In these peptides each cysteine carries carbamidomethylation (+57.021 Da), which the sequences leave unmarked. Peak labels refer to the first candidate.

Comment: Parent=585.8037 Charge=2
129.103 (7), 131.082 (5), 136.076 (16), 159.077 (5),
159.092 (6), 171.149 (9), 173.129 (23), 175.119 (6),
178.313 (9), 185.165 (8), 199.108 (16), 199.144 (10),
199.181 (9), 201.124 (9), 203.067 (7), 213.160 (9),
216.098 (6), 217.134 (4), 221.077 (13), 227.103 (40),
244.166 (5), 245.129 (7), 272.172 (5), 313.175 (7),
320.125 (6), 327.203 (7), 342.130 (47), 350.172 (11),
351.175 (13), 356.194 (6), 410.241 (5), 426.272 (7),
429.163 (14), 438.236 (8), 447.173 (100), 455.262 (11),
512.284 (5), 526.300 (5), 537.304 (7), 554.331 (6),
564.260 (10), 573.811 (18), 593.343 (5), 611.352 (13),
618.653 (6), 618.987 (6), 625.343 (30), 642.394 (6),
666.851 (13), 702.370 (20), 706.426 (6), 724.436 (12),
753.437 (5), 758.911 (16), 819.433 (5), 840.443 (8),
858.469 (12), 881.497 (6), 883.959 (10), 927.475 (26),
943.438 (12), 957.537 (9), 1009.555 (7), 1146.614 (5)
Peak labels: 221.077 = y2, 447.173 = y4, 199.144 = b2, 455.262 = b5, 554.331 = b6, 611.352 = b7, 724.436 = b8, 203.067 = y2-H2O, 429.163 = y4-H2O, 438.236 = b5-NH3, 537.304 = b6-NH3, 593.343 = b7-H2O, 706.426 = b8-H2O, 171.149 = a2, 327.203 = internal GVGI, 342.130 = internal PED, 356.194 = internal VAQG
Interpretation: VVAQGVGIPEDS [confident]
Molecular formula: C50H83N13O19 | Theoretical neutral mass: 1169.5928 Da | Cleavages seen: 6 of 11 | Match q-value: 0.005 | Observed mass: 1169.593 Da | Residues whose order the peaks leave open: A3-G5, P9-E10, D11-S12

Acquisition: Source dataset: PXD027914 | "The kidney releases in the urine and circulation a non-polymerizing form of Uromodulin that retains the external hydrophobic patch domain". The sample was taken from Homo sapiens. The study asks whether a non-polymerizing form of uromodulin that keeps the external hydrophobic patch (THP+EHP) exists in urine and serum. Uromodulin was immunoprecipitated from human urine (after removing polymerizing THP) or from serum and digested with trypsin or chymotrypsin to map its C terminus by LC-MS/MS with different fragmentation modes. Conditions of this sample: method: Orbitrap Fusion Lumos, trypsin digest, EThcD. Protein digestion was performed with trypsin. These are HCD spectra.